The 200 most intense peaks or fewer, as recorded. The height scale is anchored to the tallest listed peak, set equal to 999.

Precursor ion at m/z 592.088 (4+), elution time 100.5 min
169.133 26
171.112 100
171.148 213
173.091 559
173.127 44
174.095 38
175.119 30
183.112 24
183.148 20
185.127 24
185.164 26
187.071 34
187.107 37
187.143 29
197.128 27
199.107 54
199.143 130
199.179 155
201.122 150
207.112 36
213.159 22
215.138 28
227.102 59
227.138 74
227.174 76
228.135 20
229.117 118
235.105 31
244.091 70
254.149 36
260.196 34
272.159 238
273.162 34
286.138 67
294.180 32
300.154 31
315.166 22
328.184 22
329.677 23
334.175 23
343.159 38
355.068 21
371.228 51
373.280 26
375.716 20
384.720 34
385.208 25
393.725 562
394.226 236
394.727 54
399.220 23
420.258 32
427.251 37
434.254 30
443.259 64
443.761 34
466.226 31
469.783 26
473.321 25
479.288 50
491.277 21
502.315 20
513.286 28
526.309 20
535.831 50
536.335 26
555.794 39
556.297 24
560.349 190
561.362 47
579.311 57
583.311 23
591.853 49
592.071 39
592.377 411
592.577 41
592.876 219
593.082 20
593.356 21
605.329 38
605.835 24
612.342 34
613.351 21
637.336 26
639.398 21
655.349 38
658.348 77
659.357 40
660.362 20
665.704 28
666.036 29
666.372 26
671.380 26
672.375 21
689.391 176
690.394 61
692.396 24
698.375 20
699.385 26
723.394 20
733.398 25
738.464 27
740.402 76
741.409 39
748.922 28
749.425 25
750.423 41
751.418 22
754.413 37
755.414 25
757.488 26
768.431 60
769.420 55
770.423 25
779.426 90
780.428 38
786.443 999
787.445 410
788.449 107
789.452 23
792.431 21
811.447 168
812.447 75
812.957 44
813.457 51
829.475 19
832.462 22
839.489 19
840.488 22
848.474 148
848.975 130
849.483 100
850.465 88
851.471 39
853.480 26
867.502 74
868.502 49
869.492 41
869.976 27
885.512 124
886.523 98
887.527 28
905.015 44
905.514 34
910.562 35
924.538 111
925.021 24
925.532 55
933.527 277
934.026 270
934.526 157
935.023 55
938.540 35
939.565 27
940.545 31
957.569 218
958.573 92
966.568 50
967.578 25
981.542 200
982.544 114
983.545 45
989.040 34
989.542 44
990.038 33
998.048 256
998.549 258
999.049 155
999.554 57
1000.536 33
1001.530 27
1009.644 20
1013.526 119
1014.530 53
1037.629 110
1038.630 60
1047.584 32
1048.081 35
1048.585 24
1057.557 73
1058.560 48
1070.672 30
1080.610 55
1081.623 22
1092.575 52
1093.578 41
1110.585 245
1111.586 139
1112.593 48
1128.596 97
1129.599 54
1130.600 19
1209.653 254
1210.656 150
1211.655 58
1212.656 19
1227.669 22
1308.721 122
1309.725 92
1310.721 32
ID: TAVVEGLAQRIVAGDVPESLRGK
How sure: 99%
Other contenders: none close
Mods: none
Matched intensity: 65%
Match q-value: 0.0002
Neutral mass: 2364.323 Da
Stretches of unproven order: T1-A2, A8-Q9, L20-G22
Fragment assignments: {"473.321": "y4", "560.349": "y5", "689.391": "y6", "786.443": "y7", "393.725": "y7^2", "885.512": "y8", "443.259": "y8^2", "1000.536": "y9", "1057.557": "y10", "1128.596": "y11", "1227.669": "y12", "748.922": "y14^2", "848.474": "y16^2", "905.015": "y17^2", "933.527": "y18^2", "998.048": "y19^2", "665.704": "y19^3", "1047.584": "y20^2", "173.091": "b2", "272.159": "b3", "371.228": "b4", "513.286": "b10^2", "740.402": "b22^3", "187.107": "y2-17", "671.380": "y6-18", "768.431": "y7-18", "769.420": "y7-17", "384.720": "y7-18^2", "385.208": "y7-17^2", "867.502": "y8-18", "434.254": "y8-18^2", "1110.585": "y11-18", "555.794": "y11-18^2", "1209.653": "y12-18", "605.329": "y12-18^2", "925.021": "y18-17^2", "989.040": "y19-18^2", "254.149": "b3-18", "723.394": "b8-18", "169.133": "VP-28 internal", "171.112": "AV internal", "171.148": "VV-28 internal", "173.127": "SL-28 internal", "183.112": "SL-18 internal", "185.127": "LA internal", "185.164": "IV-28 internal", "187.071": "EG internal", "197.128": "VP internal", "199.107": "PE-28 internal", "199.143": "VV internal", "201.122": "SL internal", "213.159": "IV internal", "227.102": "PE internal", "228.135": "VAG internal", "229.117": "VE internal", "244.091": "AGD internal", "286.138": "VEG internal", "300.154": "EGL internal", "328.184": "VVE internal", "343.159": "VAGD internal", "399.220": "AVVE internal", "174.095": "b2 M+1", "273.162": "b3 M+1", "394.226": "y7^2 M+1", "394.727": "y7^2 M+2", "443.761": "y8^2 M+1", "556.297": "y11-18^2 M+1", "605.835": "y12-18^2 M+1", "666.036": "y19^3 M+1", "666.372": "y19^3 M+2", "690.394": "y6 M+1", "749.425": "y14^2 M+1", "770.423": "y7-17 M+1", "787.445": "y7 M+1", "788.449": "y7 M+2", "789.452": "y7 M+3", "848.975": "y16^2 M+1", "849.483": "y16^2 M+2", "868.502": "y8-18 M+1", "886.523": "y8 M+1", "887.527": "y8 M+2", "905.514": "y17^2 M+1", "934.026": "y18^2 M+1", "934.526": "y18^2 M+2", "935.023": "y18^2 M+3", "989.542": "y19-18^2 M+1", "990.038": "y19-18^2 M+2", "998.549": "y19^2 M+1", "999.049": "y19^2 M+2", "999.554": "y19^2 M+3", "1048.081": "y20^2 M+1", "1048.585": "y20^2 M+2", "1058.560": "y10 M+1", "1111.586": "y11-18 M+1", "1112.593": "y11-18 M+2", "1129.599": "y11 M+1", "1130.600": "y11 M+2", "1210.656": "y12-18 M+1", "1211.655": "y12-18 M+2", "1212.656": "y12-18 M+3"}

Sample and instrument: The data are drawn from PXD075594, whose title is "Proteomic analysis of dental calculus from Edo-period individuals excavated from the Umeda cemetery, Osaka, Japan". The sample: organism: Homo sapiens; material: dental calculus (archaeological). Digestion of the proteins employed trypsin. Instrument: Q Exactive Plus (fragmentation by HCD).